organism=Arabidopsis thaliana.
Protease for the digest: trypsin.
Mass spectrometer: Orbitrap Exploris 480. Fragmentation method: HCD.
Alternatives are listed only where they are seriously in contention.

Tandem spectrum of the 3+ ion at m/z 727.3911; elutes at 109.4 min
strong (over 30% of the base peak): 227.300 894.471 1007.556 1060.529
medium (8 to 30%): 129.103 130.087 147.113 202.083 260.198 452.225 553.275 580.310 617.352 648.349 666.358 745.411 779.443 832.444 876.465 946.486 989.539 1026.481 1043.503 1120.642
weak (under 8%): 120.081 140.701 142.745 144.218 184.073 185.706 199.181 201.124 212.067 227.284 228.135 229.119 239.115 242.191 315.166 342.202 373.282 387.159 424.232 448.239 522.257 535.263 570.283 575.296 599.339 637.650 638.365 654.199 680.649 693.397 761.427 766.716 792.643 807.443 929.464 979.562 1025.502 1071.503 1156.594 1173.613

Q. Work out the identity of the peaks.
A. 147.113 y1; 260.198 y2; 373.282 y3; 617.352 y5; 745.411 y6; 832.444 y7; 946.486 y8; 1060.529 y9; 1173.613 y10; 202.083 b2; 315.166 b3; 452.225 b4; 553.275 b5; 666.358 b6; 779.443 b7; 894.471 b8; 1007.556 b9; 1120.642 b10; 129.103 y1-H2O; 130.087 y1-NH3; 599.339 y5-H2O; 929.464 y8-NH3; 1043.503 y9-NH3; 522.257 y9-NH3^2+; 1156.594 y10-NH3; 184.073 b2-H2O; 535.263 b5-H2O; 648.349 b6-H2O; 761.427 b7-H2O; 876.465 b8-H2O; 989.539 b9-H2O; 424.232 a4; 638.365 a6; 979.562 a9; 201.124 internal LD-CO; 228.135 internal NI; 229.119 internal LD; 239.115 internal HT; 342.202 internal LLD

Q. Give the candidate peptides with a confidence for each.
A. SNIHTLLDLLNNSQEDLIK
Probability correct: 99%

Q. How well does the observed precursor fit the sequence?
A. The calculated value is m/z 727.3901, and the resulting error is +1.4 ppm.

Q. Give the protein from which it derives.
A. DNA-directed RNA polymerase subunit alpha (rpoA, P56762), residues 292 to 310.